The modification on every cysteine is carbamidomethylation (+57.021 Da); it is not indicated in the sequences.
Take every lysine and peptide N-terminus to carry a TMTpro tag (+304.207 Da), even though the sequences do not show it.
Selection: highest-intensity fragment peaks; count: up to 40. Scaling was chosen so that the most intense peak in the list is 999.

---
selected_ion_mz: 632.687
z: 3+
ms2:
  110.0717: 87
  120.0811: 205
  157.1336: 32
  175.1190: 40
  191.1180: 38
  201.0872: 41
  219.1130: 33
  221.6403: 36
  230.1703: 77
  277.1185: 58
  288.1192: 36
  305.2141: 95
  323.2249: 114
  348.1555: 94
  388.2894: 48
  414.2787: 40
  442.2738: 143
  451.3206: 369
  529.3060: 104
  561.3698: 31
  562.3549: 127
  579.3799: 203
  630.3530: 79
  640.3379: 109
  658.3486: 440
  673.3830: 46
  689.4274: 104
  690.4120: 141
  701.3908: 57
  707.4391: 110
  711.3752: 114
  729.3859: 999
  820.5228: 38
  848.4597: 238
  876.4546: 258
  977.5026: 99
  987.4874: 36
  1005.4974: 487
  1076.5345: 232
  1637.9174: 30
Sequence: HSEAFEALQQK
ID confidence: 99%
Modified residues: only the fixed ones
Explained intensity: 93%
Bonds covered: 10 of 10
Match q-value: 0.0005
From protein: Cytoskeleton-associated protein 4 (CKAP4, Q07065)
Residues: 395-405
Organism: Homo sapiens
Neutral mass: 1895.039 Da
Order not shown by the fragments: none
Peaks accounted for: 110.0717 (immonium H); 120.0811 (immonium F); 191.1180 (internal-AF-CO); 201.0872 (internal-EA); 219.1130 (internal-AF); 221.6403 (b1++); 277.1185 (internal-FE); 288.1192 (internal-SEA); 305.2141 (whole tag); 348.1555 (internal-EAF); 414.2787 (a1); 442.2738 (b1); 451.3206 (y1); 529.3060 (b2); 561.3698 (y2-H2O); 562.3549 (y2-NH3); 579.3799 (y2); 630.3530 (a3); 640.3379 (b3-H2O); 658.3486 (b3); 689.4274 (y3-H2O); 690.4120 (y3-NH3); 701.3908 (a4); 707.4391 (y3); 711.3752 (b4-H2O); 729.3859 (b4); 820.5228 (y4); 848.4597 (a5); 876.4546 (b5); 977.5026 (a6); 987.4874 (b6-H2O); 1005.4974 (b6); 1076.5345 (b7)

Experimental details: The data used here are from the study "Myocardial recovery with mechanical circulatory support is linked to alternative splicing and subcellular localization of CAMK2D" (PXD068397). Material from Homo sapiens was analysed. Enzymatic digestion was performed using trypsin. What were the spectra measured on? Q Exactive HF-X. These are deconvoluted peaks, so an ion of higher charge, the precursor included, can appear at its 1+ m/z.